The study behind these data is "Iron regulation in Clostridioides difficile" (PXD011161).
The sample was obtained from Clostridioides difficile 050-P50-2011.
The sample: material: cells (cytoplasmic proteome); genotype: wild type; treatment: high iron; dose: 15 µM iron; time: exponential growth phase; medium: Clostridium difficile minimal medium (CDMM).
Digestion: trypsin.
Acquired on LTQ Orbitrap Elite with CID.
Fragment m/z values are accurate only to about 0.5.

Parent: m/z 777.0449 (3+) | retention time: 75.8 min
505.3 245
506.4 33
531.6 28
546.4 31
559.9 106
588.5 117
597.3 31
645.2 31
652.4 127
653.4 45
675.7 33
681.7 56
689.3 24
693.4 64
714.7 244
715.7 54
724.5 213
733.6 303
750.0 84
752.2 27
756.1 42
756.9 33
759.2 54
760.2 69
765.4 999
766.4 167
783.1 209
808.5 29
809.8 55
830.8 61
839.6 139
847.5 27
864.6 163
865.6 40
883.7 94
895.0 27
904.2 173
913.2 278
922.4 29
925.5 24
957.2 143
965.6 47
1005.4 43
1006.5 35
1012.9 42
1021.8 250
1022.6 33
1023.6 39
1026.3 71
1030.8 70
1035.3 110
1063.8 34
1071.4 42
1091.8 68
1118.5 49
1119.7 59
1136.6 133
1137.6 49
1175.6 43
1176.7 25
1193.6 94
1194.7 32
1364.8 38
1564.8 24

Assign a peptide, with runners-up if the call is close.
GLVEM[+15.9949]FDNTIGGNTVLM[+15.9949]PFGGK (very strong, 99%)

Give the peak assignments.
505.3 = y5 | 506.4 = y5 M+1 | 546.4 = b5 | 559.9 = y11-H2O 2+ or b10-H2O 2+ | 588.5 = b11-H2O 2+ or y12-H2O 2+ | 652.4 = y6 | 653.4 = y6 M+1 | 693.4 = b6 | 724.5 = b14-H2O 2+ | 733.6 = b14 2+ | 765.4 = y7 | 766.4 = y7 M+1 | 783.1 = b15 2+ | 808.5 = b7 | 839.6 = b16 2+ | 847.5 = y8-NH3 | 864.6 = y8 | 865.6 = y8 M+1 | 883.7 = y17-H2O 2+ | 904.2 = b17-H2O 2+ | 913.2 = b17 2+ | 922.4 = b8 | 957.2 = y18-H2O 2+ | 965.6 = y9 | 1023.6 = b9 | 1030.8 = y19 2+ | 1035.3 = b19 2+ | 1136.6 = b10 or y11 | 1193.6 = y12 or b11 | 1364.8 = b13 | 1564.8 = b15

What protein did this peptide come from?
Phosphoribosylformylglycinamidine synthase (purL, A0AAX3H3P0), residues 668 to 689; it is shared, with other genes numbering 2.

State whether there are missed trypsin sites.
Count: 0.